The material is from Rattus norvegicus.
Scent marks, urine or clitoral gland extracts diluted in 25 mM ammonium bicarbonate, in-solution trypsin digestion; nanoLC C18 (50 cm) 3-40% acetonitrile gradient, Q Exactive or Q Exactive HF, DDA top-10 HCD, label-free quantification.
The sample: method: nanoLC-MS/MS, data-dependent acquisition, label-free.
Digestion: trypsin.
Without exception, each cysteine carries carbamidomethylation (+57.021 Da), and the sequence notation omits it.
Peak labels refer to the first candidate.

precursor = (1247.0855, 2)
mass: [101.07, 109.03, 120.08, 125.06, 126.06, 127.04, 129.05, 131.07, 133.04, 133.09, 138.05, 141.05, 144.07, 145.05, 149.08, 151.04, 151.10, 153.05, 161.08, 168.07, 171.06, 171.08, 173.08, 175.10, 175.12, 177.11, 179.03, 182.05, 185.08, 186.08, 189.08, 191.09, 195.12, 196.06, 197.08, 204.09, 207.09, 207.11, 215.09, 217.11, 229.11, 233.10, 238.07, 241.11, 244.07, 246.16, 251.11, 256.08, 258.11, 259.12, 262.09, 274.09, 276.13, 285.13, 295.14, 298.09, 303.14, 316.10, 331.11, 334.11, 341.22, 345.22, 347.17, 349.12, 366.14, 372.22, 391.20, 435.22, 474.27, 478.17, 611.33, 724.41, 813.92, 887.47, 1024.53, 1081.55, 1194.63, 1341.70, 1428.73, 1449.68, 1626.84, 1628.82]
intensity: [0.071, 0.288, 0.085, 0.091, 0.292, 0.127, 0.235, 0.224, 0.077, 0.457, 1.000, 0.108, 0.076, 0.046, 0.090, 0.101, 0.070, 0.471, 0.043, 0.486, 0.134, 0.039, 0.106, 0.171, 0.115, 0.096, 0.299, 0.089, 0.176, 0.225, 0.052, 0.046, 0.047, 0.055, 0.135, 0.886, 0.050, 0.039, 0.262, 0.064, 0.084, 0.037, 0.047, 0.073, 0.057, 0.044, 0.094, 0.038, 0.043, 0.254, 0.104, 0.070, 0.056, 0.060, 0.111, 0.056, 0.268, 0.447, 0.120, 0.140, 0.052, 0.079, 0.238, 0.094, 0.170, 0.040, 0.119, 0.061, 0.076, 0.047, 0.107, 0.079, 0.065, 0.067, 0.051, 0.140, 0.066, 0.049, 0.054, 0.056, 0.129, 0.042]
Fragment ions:
y(1) +R 175.12
y(2) +A 246.16
y(3) +V 345.22
y(4) +E 474.27
y(5) +H 611.33
y(6) +L 724.41
y(7) +Y 887.47
y(8) +H 1024.53
y(9) +G 1081.55
y(10) +L 1194.63
y(11) +F 1341.70
y(12) +S 1428.73
y(14) +PT 1626.84
y(14) 2+ 813.92
b(2) +CT 262.09
b(3) +S 349.12
b(2)-H2O 244.07
b(3)-H2O 331.11
b(4)-H2O 478.17
a(1) 133.04
imm Q 101.07
imm F 120.08
Assignment: CTSFQENPTSFLGHYLHEVAR
Certainty: good, 90%
Not ruled out: -
Formula: C110H161N31O34S
Precursor mass error: +0.9 ppm
Backbone bonds with an ion: 15 of 20
Measured neutral mass: 2492.156 Da
Order taken from the database: C1-T2, F4-N7, P8-T9